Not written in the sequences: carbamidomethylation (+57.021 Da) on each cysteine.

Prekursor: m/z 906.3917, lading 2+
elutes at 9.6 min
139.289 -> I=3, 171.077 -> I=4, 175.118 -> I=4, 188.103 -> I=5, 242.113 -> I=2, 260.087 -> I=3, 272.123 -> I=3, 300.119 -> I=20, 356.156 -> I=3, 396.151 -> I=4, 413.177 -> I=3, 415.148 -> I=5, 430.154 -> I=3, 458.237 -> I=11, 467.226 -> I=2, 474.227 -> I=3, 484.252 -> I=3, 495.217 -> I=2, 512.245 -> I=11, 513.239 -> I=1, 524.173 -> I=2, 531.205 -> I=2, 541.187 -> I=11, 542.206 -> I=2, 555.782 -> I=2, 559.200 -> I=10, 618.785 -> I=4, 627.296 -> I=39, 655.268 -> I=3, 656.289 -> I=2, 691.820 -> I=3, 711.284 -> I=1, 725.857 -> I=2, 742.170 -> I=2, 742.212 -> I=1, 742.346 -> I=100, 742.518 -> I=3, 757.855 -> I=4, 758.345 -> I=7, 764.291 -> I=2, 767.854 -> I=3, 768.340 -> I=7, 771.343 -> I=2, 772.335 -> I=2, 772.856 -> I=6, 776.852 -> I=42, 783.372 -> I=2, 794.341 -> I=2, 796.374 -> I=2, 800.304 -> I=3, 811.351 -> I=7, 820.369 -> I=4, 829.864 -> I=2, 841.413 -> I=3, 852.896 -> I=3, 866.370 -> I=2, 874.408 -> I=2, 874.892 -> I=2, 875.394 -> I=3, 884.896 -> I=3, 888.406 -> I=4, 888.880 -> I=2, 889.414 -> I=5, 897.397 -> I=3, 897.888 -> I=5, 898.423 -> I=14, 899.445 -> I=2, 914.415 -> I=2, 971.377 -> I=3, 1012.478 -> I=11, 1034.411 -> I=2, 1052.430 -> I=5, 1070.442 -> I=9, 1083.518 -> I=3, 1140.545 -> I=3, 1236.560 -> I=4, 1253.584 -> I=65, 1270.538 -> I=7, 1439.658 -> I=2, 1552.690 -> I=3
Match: DGSP[+15.9949]GEP[+15.9949]GANGVP[+15.9949]GNPGER
Match probability: 55%
Could also be: DGSP[+15.9949]GEP[+15.9949]GANGVPGNP[+15.9949]GER (15%)
The doubt is over which residue is modified.
Measured neutral mass: 1810.769 Da
Fragment assignments (top candidate):
742.346 → y7
1253.584 → y13
776.852 → y16^2+
627.296 → y13^2+
300.119 → internal-P[+15.9949]GE
898.423 → y9
512.245 → internal-P[+15.9949]GANGV
1012.478 → y10
458.237 → y4
541.187 → b6-H2O
559.200 → b6
1070.442 → b12
811.351 → y17-H2O^2+
768.340 → y16-NH3^2+
897.888 → precursor-NH3^2+
1052.430 → b12-H2O
820.369 → y17^2+
1236.560 → y13-NH3
175.118 → y1
618.785 → y13-NH3^2+
171.077 → internal-P[+15.9949]G
800.304 → b9
260.087 → b3
1140.545 → y12
691.820 → y14^2+
841.413 → y8
1552.690 → y16
413.177 → internal-P[+15.9949]GANG
430.154 → b5
971.377 → b11
1083.518 → y11
767.854 → y16-H2O^2+
356.156 → internal-P[+15.9949]GAN
897.397 → precursor-H2O^2+
1439.658 → y15
242.113 → internal-P[+15.9949]GA
531.205 → a6

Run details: This one is from Rattus norvegicus. Recorded for this sample: material: decellularized polycaprolactone fiber reinforced biotube. Digestion enzyme: trypsin. The instrument in this experiment was Orbitrap Fusion; ions were fragmented by HCD.